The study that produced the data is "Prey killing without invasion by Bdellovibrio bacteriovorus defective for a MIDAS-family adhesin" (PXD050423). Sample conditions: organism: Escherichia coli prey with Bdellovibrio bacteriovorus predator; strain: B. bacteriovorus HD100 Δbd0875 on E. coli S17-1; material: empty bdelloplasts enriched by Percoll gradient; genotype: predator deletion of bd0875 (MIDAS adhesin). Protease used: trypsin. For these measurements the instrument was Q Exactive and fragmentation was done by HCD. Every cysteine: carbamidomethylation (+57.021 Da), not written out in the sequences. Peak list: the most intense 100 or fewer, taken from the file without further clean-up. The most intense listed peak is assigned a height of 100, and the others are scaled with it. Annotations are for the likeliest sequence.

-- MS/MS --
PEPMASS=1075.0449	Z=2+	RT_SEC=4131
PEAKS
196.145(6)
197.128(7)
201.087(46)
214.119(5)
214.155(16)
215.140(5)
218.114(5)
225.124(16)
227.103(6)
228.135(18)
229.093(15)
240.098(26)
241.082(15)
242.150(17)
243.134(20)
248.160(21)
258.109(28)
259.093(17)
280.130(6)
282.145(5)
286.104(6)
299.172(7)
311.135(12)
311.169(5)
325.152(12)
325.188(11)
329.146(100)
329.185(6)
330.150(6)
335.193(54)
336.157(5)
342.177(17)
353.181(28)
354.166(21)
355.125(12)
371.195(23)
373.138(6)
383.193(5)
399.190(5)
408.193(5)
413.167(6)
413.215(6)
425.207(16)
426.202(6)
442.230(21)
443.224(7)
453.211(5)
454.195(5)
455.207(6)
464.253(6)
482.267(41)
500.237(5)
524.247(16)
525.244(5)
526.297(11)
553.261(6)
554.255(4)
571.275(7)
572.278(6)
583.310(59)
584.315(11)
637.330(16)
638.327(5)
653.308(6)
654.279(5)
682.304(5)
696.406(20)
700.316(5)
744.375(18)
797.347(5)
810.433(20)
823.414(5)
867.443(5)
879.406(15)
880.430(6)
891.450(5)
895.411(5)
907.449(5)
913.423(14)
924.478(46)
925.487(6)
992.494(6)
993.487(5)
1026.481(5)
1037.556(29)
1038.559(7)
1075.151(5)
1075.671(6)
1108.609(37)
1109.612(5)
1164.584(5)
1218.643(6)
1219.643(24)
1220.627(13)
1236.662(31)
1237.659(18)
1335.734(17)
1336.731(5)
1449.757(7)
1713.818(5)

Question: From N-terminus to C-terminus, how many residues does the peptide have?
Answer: A total of 19 residues.

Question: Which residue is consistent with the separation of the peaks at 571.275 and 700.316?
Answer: Delta = 129.041; match: glutamate (E) (residue mass 129.043).

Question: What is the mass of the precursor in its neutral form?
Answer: From (m/z − 1.00728) × 2 we get 2148.075 Da.

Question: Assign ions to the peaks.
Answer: 248.160 -> y2 | 335.193 -> y3 | 482.267 -> y4 | 583.310 -> y5 | 696.406 -> y6 | 810.433 -> y7 | 924.478 -> y8 | 1037.556 -> y9 | 1108.609 -> y10 | 1236.662 -> y11 | 1335.734 -> y12 | 1449.757 -> y13 | 201.087 -> b2 | 329.146 -> b3 | 442.230 -> b4 | 571.275 -> b5 | 700.316 -> b6 | 913.423 -> b8 | 464.253 -> y4-H2O | 907.449 -> y8-NH3 | 1218.643 -> y11-H2O | 1219.643 -> y11-NH3 | 311.135 -> b3-H2O | 425.207 -> b4-NH3 | 553.261 -> b5-H2O | 554.255 -> b5-NH3 | 682.304 -> b6-H2O | 797.347 -> b7-NH3 | 895.411 -> b8-H2O | 197.128 -> int LT-H2O | 214.119 -> int NV | 214.155 -> int QL-CO | 215.140 -> int LT | 225.124 -> int LE-H2O | 228.135 -> int VQ | 229.093 -> int NN | 240.098 -> int EQ-H2O | 241.082 -> int EE-H2O | 242.150 -> int QL | 243.134 -> int LE | 258.109 -> int EQ | 259.093 -> int EE | 299.172 -> int VQA | 311.169 -> int NLT-H2O | 329.185 -> int NLT | 336.157 -> int TFS | 342.177 -> int NVQ | 353.181 -> int EQL-H2O | 355.125 -> int EEN-H2O | 371.195 -> int EQL | 373.138 -> int EEN | 413.215 -> int NVQA | 443.224 -> int NNLT | 500.237 -> int EQLE | 330.150 -> b3 isotope | 584.315 -> y5 isotope | 925.487 -> y8 isotope | 1038.559 -> y9 isotope | 1109.612 -> y10 isotope | 1237.659 -> y11 isotope | 1336.731 -> y12 isotope

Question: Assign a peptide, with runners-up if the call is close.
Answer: AEQLEENVQALNNLTFSTK
How sure: 99%

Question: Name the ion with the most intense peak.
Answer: You are looking at b3 at m/z 329.146, which corresponds to the first 3 residues (AEQ), charge 1+.

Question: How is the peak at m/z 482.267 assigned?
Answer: Identity of m/z 482.267: y4 - the last 4 residues (FSTK), charge 1+.

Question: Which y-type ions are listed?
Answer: y2, y3, y4, y5, y6, y7, y8, y9, y10, y11, y12 and y13.

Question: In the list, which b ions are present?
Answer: b2, b3, b4, b5, b6 and b8.